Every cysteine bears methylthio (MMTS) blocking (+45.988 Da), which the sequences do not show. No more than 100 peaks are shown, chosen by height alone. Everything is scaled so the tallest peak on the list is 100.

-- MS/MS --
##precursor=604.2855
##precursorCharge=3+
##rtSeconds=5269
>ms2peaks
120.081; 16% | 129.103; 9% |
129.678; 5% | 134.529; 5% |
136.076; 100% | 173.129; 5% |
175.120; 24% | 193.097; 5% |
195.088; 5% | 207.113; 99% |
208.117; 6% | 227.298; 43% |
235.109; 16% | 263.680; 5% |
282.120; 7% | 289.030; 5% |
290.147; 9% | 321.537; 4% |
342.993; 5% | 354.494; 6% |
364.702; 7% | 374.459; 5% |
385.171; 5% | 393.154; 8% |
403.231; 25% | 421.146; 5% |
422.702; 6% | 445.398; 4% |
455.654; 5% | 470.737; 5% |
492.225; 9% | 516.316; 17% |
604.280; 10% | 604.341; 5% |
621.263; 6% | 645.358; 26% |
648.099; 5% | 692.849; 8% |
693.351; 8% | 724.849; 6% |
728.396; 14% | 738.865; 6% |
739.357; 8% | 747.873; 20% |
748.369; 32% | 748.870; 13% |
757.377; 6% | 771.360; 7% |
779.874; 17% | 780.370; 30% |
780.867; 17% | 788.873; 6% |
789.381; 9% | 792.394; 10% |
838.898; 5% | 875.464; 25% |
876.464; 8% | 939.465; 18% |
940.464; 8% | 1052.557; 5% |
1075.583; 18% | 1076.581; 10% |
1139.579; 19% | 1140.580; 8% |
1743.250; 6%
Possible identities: {"AYQDGHSIFM(ox)ELIDR": "99%"}
Modified residues: oxidation on M10
Mass error: -0.5 ppm
Intensity explained: 68%
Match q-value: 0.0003
Protein: Probable disease resistance protein At5g45510 (At5g45510, Q8VZC7)
Measured neutral mass: 1809.835 Da
Order not shown by the fragments: A1-Y2, D4-H6
Peaks accounted for: 175.120 y1+, 290.147 y2+, 403.231 y3+, 516.316 y4+, 645.358 y5+, 792.394 y6+, 939.465 y7+, 1052.557 y8+, 1139.579 y9+, 724.849 y12++, 788.873 y13++, 235.109 b2+, 728.396 y6-CH4SO+, 875.464 y7-CH4SO+, 1075.583 y9-CH4SO+, 692.849 y12-CH4SO++, 779.874 y13-H2O++, 780.370 y13-NH3++, 207.113 a2+, 195.088 int(GH), 282.120 int(GHS), 120.081 F immonium, 136.076 Y immonium, 208.117 a2+ isotope, 693.351 y12-CH4SO++ isotope, 780.867 y13-NH3++ isotope, 789.381 y13++ isotope, 876.464 y7-CH4SO+ isotope, 940.464 y7+ isotope, 1076.581 y9-CH4SO+ isotope, 1140.580 y9+ isotope

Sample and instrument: organism=Arabidopsis thaliana. Recorded for this sample: strain: Col-0; material: seedlings, 7-day-old; extract: streptavidin pull-down of biotinylated proteins, on-bead trypsin digest. The proteins had been digested by trypsin. Spectra were recorded on Orbitrap Exploris 480 using HCD fragmentation.